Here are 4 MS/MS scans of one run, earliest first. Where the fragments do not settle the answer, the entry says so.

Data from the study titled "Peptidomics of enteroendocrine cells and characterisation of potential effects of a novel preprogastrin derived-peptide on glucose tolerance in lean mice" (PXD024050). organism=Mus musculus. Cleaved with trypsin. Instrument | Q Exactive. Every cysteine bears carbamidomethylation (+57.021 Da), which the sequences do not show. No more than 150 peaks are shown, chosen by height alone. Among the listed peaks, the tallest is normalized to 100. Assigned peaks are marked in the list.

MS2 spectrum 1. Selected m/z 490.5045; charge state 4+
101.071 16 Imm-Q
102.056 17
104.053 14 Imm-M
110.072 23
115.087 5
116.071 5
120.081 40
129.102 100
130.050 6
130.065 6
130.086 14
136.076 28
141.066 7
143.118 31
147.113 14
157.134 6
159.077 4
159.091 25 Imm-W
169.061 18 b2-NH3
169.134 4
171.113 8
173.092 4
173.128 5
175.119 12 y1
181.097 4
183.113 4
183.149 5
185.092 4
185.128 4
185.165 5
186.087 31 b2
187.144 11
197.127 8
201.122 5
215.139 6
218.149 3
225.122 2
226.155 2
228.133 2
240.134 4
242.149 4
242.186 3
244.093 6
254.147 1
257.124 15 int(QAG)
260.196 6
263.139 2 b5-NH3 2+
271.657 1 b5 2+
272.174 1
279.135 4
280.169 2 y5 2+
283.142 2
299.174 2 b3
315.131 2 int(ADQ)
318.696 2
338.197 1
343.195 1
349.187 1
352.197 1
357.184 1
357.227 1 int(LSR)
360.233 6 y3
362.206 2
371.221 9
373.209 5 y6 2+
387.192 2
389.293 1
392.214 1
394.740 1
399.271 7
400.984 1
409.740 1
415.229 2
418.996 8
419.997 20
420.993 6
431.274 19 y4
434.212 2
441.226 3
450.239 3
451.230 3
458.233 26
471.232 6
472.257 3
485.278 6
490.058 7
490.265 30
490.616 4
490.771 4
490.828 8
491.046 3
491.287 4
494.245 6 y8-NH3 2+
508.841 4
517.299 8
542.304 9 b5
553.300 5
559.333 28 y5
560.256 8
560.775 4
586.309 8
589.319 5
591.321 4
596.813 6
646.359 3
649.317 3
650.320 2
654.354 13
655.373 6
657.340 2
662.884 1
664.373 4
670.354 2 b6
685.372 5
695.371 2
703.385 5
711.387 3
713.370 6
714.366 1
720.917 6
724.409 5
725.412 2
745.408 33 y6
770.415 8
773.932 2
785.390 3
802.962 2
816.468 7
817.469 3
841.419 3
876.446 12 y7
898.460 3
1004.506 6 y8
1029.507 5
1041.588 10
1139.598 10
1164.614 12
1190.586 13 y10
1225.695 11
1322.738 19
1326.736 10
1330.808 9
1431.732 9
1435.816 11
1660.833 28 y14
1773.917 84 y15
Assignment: GQLSRQVADQMWQAGKR (almost certain)
Modifications: none | Formula: C82H135N29O25S | Protein: Protein YIPF3 (Yipf3, Q3UDR8) | Order not fixed by the main ion series: G1-Q2, S4-R5, A8-D9, G15-K16

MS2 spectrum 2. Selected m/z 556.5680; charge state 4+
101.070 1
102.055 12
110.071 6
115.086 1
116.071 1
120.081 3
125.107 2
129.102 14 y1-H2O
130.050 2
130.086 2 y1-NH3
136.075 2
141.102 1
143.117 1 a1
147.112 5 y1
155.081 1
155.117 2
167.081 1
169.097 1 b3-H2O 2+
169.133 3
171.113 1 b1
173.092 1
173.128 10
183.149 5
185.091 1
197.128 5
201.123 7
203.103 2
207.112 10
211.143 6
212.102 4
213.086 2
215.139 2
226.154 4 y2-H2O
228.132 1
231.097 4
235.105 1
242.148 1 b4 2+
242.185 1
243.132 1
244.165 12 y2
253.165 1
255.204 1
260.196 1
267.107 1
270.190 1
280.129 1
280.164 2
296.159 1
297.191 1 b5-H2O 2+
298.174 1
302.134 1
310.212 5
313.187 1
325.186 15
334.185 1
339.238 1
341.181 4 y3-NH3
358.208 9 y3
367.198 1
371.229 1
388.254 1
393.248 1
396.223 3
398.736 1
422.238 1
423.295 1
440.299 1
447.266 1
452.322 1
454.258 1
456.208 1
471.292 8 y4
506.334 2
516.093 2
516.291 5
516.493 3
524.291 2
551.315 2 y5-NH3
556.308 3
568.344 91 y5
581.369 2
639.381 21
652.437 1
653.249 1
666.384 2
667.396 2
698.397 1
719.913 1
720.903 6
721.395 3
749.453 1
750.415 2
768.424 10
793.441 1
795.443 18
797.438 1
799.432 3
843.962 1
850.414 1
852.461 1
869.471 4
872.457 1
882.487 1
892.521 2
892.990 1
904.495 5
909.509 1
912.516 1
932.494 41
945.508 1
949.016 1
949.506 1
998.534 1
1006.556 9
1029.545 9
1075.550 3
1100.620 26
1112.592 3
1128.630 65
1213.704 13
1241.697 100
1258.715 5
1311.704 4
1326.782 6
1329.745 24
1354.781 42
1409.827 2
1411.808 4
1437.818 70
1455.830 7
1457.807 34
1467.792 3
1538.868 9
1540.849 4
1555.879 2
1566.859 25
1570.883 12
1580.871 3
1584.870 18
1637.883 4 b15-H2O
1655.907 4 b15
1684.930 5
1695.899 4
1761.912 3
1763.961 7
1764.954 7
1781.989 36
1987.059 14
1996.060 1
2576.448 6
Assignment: (ac)-KPSKKPKRDSSSLSSPLNPK (less likely); or KPSK(ac)KPKRDSSSLSSPLNPK (less likely); or KPSKKPK(ac)RDSSSLSSPLNPK (less likely); or KPSKK(ac)PKRDSSSLSSPLNPK (less likely)
Localization is not certain.

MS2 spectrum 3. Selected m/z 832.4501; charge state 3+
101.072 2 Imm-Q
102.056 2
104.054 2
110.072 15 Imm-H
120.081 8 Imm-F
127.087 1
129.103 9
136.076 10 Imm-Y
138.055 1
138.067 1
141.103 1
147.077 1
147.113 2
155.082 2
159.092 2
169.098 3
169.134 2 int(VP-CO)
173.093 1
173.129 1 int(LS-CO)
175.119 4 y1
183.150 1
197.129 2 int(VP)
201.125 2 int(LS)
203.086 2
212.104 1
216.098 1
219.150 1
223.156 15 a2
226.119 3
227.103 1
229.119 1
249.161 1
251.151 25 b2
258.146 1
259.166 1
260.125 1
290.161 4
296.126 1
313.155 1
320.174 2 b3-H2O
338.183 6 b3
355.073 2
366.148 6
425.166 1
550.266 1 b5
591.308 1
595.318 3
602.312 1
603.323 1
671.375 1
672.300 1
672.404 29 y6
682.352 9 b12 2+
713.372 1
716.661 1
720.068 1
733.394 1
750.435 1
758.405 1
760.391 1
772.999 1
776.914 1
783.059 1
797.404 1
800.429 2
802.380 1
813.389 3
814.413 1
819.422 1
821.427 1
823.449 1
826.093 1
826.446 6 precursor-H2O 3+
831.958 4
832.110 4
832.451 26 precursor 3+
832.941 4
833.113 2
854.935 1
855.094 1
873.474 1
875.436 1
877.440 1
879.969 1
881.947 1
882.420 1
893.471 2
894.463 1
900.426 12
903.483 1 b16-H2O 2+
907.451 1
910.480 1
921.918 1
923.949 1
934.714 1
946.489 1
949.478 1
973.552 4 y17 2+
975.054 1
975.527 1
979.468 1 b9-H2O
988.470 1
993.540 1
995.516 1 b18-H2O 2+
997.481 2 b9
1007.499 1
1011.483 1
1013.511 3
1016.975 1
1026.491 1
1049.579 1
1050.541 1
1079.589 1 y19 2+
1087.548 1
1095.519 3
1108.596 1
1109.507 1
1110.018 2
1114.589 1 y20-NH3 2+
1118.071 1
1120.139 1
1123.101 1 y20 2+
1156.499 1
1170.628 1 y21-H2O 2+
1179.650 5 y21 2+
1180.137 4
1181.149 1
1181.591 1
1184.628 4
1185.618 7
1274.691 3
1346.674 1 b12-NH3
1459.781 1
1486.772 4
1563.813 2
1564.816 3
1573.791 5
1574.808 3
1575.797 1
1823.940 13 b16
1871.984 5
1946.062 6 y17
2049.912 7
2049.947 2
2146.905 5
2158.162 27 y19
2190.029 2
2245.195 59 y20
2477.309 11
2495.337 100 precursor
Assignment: HLSPDGQYVPRIVFVDPSLTVR (highly likely)
Modifications: none | Formula: C114H179N31O32 | Protein: Anterior gradient protein 2 homolog (Agr2, O88312) | Order not fixed by the main ion series: P4-D5, G6-V9, P10-I12, V13-D16, P17-V21

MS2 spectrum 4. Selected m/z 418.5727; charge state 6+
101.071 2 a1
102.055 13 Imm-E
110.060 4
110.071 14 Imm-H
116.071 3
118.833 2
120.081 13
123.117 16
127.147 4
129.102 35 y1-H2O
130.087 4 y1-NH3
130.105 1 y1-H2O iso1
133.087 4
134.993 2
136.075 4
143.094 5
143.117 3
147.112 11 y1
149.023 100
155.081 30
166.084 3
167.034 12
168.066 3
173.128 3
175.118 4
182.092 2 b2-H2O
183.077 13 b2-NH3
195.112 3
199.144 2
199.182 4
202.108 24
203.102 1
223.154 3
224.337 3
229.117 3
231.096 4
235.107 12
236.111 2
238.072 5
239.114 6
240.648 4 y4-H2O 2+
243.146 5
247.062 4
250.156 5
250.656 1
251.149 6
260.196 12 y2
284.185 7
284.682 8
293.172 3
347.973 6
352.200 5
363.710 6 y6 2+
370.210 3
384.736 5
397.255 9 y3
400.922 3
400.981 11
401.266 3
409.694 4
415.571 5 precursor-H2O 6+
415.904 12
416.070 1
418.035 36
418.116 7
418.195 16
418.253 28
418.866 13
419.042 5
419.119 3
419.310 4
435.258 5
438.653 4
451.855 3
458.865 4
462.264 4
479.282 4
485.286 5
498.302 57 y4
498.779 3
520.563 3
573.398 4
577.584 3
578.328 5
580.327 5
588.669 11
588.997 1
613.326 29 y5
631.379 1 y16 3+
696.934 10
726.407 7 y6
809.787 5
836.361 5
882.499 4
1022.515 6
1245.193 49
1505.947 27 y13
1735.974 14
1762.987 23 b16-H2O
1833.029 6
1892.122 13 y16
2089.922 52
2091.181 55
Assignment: QATENAKEEVKRILGLLDTHLK (highly likely)
Modifications: none | Formula: C109H188N32O35 | Protein: Elongation factor 1-gamma (Eef1g, Q9D8N0) | Order not fixed by the main ion series: Q1-A6, K7-E9, V10-L16